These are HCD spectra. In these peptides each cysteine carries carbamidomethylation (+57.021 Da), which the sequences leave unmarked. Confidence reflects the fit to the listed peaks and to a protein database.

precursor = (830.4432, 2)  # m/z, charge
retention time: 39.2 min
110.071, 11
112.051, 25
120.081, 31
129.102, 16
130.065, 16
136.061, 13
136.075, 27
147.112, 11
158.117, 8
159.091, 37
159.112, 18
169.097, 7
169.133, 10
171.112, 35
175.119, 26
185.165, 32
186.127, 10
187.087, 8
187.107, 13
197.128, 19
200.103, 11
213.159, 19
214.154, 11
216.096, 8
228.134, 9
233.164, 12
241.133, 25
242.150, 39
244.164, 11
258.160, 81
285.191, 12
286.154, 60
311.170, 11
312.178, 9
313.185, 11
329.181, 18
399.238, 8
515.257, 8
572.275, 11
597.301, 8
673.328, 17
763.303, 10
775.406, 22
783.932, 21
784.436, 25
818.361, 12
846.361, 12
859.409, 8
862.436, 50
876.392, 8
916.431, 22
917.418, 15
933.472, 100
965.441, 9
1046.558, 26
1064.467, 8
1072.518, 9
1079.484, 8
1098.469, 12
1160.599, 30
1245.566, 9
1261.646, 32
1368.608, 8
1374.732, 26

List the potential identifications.
WVLTNIASGNSLQTR - 0.99

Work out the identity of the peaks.
immonium W 159.09
y1 175.12
int. VL-CO 185.17
int. VL 213.16
int. LQ-CO 214.15
int. TN 216.10
int. NI 228.13
int. LQ 242.15
a2 258.16
b2 286.15
int. LTN-H2O 311.17
int. LTN 329.18
b3 399.24
b5-NH3 597.30
y7 775.41
y8 862.44
y9 933.47
y10 1046.56
y11 1160.60
y12 1261.65
y13 1374.73

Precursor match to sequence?
Theoretical m/z 830.4443; mass error -1.3 ppm.

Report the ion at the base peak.
The peak at m/z 933.472 is assigned to y9, which represents the last 9 residues (ASGNSLQTR), charge 1+.

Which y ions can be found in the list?
y1, y7, y8, y9, y10, y11, y12 and y13.

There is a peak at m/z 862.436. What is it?
The peak at m/z 862.436 comes from y8, that is, the last 8 residues (SGNSLQTR), charge 1+.